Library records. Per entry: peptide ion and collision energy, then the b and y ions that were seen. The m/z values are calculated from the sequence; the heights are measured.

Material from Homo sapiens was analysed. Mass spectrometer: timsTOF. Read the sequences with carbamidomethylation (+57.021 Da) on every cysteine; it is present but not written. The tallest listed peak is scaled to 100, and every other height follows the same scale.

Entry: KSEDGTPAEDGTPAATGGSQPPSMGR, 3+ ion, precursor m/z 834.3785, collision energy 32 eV
322.663 96 y6(2+)
345.177 54 b3
363.181 44 y3
573.272 25 y12(2+)
618.273 39 b6
643.281 63 b13(2+)
644.318 55 y6
657.317 51 y14(2+)
678.799 55 b14(2+)
714.318 54 b15(2+)
715.326 73 b7
764.842 46 b16(2+)
772.377 37 y7
786.363 42 b8
793.865 45 y17(2+)
859.409 34 y8
865.379 23 b19(2+)
915.405 34 b9
916.431 16 y9
929.409 100 b20(2+)
992.955 55 y21(2+)
1021.466 62 y22(2+)
1074.500 33 y11
1087.454 32 b11
1145.537 42 y12
1188.501 32 b12
1313.627 25 y14
1427.629 15 b15

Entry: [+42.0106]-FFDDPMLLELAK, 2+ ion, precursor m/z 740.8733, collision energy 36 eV
337.155 32 b2
452.182 100 b3
460.277 53 y4
567.209 47 b4
573.361 74 y5
664.261 77 b5
686.445 46 y6
795.302 36 b6
817.485 77 y7
908.386 61 b7
914.538 34 y8
1021.470 42 b8
1029.565 27 y9
1144.592 54 y10
1150.513 19 b9
1291.660 39 y11

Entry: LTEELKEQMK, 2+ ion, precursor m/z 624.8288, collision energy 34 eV
215.139 38 b2
278.153 25 y2
406.212 18 y3
473.224 47 b4
535.254 100 y4
586.308 26 b5
663.349 56 y5
776.433 18 y6
843.446 11 b7
905.476 22 y7
971.504 22 b8
1034.519 41 y8
1102.545 20 b9
1135.566 23 y9

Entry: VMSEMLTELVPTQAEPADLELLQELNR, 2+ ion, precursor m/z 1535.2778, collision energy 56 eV
289.162 48 y2
531.289 28 y4
659.347 40 y5
691.315 49 b6
885.515 92 y7
921.406 60 b8
1014.558 57 y8
1034.490 100 b9
1127.642 32 y9
1133.558 50 b10
1230.611 60 b11
1242.669 26 y10
1410.759 50 y12
1539.801 37 y13
1659.797 26 b15

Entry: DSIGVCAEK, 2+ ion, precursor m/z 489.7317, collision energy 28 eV
347.193 98 y3
373.172 21 b4
507.223 43 y4
606.292 100 y5
632.271 46 b6
663.313 97 y6
776.397 59 y7
863.429 22 y8